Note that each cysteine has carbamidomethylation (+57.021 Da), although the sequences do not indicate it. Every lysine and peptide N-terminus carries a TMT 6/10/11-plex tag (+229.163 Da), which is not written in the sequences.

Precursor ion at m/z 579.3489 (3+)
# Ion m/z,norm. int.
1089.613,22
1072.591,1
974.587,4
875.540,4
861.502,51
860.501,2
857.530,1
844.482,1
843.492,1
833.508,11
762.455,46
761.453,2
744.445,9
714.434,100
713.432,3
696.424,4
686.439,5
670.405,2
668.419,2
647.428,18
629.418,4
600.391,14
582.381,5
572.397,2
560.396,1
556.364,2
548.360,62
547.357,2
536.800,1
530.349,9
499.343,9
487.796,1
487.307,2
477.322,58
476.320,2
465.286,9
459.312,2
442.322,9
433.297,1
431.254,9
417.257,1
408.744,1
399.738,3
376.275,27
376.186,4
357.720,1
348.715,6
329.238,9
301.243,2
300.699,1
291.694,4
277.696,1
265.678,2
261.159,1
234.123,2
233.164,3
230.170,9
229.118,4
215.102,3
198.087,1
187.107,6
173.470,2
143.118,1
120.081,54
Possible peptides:
1. VLGTNFIDVATK | near certain, 99%
Monoisotopic mass: 1735.0286 Da; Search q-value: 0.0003; Taxon: Chaetomium thermophilum
Fragment ions: 376.275 [y1]; 477.322 [y2]; 548.360 [y3]; 647.428 [y4]; 762.455 [y5]; 875.540 [y6]; 329.238 [b1]; 442.322 [b2]; 499.343 [b3]; 600.391 [b4]; 714.434 [b5]; 861.502 [b6]; 974.587 [b7]; 1089.613 [b8]; 459.312 [y2-H2O]; 530.349 [y3-H2O]; 265.678 [y3-H2O++]; 629.418 [y4-H2O]; 744.445 [y5-H2O]; 857.530 [y6-H2O]; 582.381 [b4-H2O]; 696.424 [b5-H2O]; 843.492 [b6-H2O]; 844.482 [b6-NH3]; 1072.591 [b8-NH3]; 301.243 [a1]; 572.397 [a4]; 686.439 [a5]; 833.508 [a6]; 187.107 [internal-DV-CO]; 215.102 [internal-DV]; 229.118 [internal-ID]; 233.164 [internal-FI-CO]; 261.159 [internal-FI]; 376.186 [internal-FID]; 120.081 [imm. F]; 230.170 [whole tag]

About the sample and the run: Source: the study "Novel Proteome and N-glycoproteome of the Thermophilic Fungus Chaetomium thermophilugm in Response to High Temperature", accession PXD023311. The sample analysed here came from Thermochaetoides thermophila. The sample: strain: CGMCC 3.17990; material: mycelium; medium: CCM medium; time: 3 days growth; temperature: 30, 50 and 55 °C mixed in one TMT set; fraction: 18. Digestion: trypsin. Mass spectrometer Q Exactive Plus, fragmentation HCD.